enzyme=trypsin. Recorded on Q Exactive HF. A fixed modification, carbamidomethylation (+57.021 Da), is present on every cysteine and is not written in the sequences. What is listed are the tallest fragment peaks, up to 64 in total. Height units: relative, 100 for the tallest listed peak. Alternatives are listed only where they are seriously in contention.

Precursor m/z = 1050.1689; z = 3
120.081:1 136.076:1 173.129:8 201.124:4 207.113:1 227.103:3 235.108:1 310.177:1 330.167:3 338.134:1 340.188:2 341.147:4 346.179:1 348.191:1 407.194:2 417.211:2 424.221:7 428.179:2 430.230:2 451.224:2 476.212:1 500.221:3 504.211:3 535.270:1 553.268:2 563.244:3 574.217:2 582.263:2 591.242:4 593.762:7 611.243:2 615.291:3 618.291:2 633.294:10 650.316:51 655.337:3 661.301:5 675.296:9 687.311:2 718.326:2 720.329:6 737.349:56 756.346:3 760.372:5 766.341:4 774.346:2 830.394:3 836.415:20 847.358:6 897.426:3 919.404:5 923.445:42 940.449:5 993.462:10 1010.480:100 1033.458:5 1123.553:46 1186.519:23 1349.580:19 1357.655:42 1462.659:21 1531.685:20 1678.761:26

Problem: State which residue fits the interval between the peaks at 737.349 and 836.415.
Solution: Between the peaks lies a gap of 99.066, matching valine (V), for which the residue mass is 99.068.

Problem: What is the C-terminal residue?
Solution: Lysine, written K.

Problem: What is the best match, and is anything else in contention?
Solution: SIEPELCLFHSSDYISFLSSVSPENYK (99%)

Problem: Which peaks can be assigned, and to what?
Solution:
120.081 → immonium F
136.076 → immonium Y
173.129 → a2
201.124 → b2
207.113 → int. SF-CO
227.103 → int. EP
235.108 → int. SF
310.177 → y2
330.167 → b3
340.188 → int. IEP
341.147 → int. PEN
348.191 → int. ISF
407.194 → y3-NH3
424.221 → y3
428.179 → int. SPEN
500.221 → int. PELC
504.211 → int. PENY
553.268 → y4
633.294 → y5-NH3
650.316 → y5
720.329 → y6-NH3
737.349 → y6
760.372 → int. PELCLF
836.415 → y7
923.445 → y8
940.449 → y24 3+
993.462 → y9-NH3
1010.480 → y9
1123.553 → y10
1357.655 → y12
1678.761 → b14